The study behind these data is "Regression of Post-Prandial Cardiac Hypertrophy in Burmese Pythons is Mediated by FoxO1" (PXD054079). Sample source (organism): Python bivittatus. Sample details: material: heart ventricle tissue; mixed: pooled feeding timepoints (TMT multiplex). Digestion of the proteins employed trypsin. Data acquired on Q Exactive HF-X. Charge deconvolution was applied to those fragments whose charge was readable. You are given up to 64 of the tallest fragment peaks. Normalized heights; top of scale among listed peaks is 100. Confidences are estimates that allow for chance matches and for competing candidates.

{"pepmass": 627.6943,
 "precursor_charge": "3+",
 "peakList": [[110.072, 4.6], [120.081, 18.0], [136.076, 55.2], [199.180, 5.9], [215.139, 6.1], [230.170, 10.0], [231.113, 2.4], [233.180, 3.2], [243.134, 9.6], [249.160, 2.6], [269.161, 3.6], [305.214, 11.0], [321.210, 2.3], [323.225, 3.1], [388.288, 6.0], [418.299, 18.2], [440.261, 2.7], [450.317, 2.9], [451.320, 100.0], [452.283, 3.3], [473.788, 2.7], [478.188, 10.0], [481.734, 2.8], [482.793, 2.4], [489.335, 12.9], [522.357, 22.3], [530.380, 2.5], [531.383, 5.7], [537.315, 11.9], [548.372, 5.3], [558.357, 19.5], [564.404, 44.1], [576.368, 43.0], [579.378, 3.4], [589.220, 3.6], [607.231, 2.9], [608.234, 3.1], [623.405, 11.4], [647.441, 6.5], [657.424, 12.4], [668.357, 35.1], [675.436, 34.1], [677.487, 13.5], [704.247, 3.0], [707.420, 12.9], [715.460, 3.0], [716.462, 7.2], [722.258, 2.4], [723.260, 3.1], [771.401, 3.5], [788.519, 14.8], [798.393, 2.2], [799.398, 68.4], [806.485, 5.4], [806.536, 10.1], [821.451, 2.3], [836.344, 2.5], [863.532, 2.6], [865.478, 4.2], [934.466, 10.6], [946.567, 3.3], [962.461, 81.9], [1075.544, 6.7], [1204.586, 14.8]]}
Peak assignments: 120.081 = imm(F), 136.076 = imm(Y), 215.139 = internal IE-CO, 243.134 = internal IE, 305.214 = cleaved tag, 451.320 = y1, 452.283 = b1, 564.404 = y2, 668.357 = b3, 677.487 = y3, 771.401 = a4, 788.519 = y4-H2O, 799.398 = b4, 806.536 = y4, 934.466 = a5, 962.461 = b5, 1075.544 = b6, 1204.586 = b7
Rank 1: [TMTpro]-FTDMYIELIK[TMTpro]
Certainty: 0.99
Runners-up: -
PTMs: a TMTpro tag on the N-terminus and a TMTpro tag on K10 | Matched intensity: 60% | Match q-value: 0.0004 | From protein: Atypical kinase COQ8A, mitochondrial (COQ8A, A0A9F2WD58) | Protein positions: 520-529 | Organism: Python bivittatus